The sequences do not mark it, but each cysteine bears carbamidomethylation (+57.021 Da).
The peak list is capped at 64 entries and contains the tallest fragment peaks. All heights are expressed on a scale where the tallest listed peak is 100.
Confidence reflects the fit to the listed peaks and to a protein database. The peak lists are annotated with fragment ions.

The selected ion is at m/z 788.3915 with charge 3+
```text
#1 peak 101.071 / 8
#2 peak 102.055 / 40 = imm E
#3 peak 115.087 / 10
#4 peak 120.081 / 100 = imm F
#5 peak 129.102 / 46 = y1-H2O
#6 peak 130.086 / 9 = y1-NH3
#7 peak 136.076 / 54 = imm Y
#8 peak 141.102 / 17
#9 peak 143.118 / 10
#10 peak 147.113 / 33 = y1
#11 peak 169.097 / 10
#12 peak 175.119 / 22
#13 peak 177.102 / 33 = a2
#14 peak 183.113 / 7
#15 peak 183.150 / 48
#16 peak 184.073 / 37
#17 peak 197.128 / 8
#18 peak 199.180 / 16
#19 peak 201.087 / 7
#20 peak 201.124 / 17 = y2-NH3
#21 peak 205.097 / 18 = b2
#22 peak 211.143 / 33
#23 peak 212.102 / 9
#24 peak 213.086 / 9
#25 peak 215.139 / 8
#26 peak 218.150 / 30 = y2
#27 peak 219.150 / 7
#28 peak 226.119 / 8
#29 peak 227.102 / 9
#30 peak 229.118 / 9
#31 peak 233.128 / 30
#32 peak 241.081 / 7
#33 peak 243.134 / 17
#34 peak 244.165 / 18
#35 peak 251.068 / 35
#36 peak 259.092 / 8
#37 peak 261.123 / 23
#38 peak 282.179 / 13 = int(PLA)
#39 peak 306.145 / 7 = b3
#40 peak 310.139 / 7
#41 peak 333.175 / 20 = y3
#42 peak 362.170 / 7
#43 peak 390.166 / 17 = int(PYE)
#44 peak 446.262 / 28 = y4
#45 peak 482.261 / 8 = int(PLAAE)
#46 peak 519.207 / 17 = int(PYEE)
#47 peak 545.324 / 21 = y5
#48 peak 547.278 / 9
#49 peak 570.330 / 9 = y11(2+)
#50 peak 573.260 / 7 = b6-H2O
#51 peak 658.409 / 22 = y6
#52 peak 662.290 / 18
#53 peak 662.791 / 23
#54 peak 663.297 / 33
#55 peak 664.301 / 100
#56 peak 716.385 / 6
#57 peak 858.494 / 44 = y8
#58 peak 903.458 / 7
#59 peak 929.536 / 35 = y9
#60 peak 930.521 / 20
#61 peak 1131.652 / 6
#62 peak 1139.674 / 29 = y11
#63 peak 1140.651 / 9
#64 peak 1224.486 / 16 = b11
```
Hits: {"GFTGIDDPYEEPLAAELVIDAK": "99%"}
Modified residues: none
Formula: C107H163N23O37
Share of listed intensity explained: 50%
Cleavages seen: 11 of 21
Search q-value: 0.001
Protein match: Adenylyl-sulfate kinase (D9Q98_009626, A0A9D4TFG7)
Order not fixed by the main ion series: G1-F2, G4-E11, P12-L13, A15-E16

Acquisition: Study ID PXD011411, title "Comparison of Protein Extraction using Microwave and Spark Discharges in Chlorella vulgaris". Sample from Chlorella vulgaris. Conditions of this sample: material: whole cells; treatment: spark discharge; extract: pellet; time: directly processed. Protease used: trypsin. Mass spectrometer Q Exactive, fragmentation HCD.